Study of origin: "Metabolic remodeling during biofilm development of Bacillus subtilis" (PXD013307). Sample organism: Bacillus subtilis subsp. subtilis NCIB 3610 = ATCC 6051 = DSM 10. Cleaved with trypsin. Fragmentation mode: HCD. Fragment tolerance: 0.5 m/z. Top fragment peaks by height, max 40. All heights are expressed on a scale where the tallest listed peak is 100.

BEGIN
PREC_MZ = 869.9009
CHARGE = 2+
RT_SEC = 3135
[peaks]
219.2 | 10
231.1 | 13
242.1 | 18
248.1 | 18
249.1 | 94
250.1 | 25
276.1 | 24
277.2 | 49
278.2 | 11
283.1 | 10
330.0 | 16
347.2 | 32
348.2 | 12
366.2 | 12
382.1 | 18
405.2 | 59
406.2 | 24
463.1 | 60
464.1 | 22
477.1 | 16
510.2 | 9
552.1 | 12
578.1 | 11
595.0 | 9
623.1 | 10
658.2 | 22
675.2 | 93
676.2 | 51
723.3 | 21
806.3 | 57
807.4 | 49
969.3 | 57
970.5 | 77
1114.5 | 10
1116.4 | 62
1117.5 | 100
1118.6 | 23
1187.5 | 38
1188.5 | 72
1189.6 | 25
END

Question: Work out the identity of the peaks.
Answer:
* 463.1 = y4
* 578.1 = y5
* 675.2 = y6
* 806.3 = y7
* 969.3 = y8
* 1116.4 = y9
* 1187.5 = y10
* 277.2 = b2
* 405.2 = b3
* 552.1 = b4
* 623.1 = b5
* 658.2 = y6-NH3
* 249.1 = a2
* 464.1 = y4 13C
* 676.2 = y6 13C

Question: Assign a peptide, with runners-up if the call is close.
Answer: YIQFAFYMPDNSSR
Assignment confidence: 99%

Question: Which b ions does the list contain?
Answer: b2, b3, b4 and b5.